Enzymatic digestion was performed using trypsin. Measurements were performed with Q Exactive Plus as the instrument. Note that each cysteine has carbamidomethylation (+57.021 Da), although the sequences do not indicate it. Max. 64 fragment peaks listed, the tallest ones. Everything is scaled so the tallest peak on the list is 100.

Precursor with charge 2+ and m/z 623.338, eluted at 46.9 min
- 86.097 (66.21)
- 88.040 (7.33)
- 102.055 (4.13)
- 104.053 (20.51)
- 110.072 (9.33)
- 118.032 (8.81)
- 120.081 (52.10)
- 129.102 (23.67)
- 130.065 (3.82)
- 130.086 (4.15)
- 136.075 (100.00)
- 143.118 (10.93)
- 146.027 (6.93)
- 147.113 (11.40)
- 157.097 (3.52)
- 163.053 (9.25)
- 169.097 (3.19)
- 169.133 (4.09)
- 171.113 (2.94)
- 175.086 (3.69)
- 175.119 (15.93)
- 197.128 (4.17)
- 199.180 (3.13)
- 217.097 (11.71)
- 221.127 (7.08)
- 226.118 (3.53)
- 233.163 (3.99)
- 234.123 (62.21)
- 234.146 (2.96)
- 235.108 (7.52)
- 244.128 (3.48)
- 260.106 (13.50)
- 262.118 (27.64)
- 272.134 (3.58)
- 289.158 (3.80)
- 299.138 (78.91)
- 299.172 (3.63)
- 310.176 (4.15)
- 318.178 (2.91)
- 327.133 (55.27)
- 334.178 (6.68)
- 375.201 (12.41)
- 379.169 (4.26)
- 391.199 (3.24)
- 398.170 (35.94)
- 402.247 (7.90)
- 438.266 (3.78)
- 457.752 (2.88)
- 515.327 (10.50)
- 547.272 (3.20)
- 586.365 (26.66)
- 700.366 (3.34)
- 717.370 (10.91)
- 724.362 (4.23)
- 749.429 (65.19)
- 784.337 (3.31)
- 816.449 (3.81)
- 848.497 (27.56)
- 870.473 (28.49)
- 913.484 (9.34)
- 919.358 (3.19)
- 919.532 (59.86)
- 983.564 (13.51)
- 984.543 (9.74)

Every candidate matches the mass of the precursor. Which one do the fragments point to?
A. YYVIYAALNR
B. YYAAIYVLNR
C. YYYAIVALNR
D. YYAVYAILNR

D (YYAVYAILNR). Series b and y, matched ions: 5 for A, 7 for B, 5 for C and 10 for D.

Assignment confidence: confident
Labelled peaks: imm L/I = 86.097, imm Y = 136.075, AV-CO internal = 143.118, AV internal = 171.113, y1 = 175.119, YA internal = 235.108, y2-NH3 = 272.134, y2 = 289.158, a2 = 299.138, b2 = 327.133, YAV internal = 334.178, b3 = 398.170, y3 = 402.247, y4 = 515.327, y5 = 586.365, y6 = 749.429, y7 = 848.497, y8 = 919.532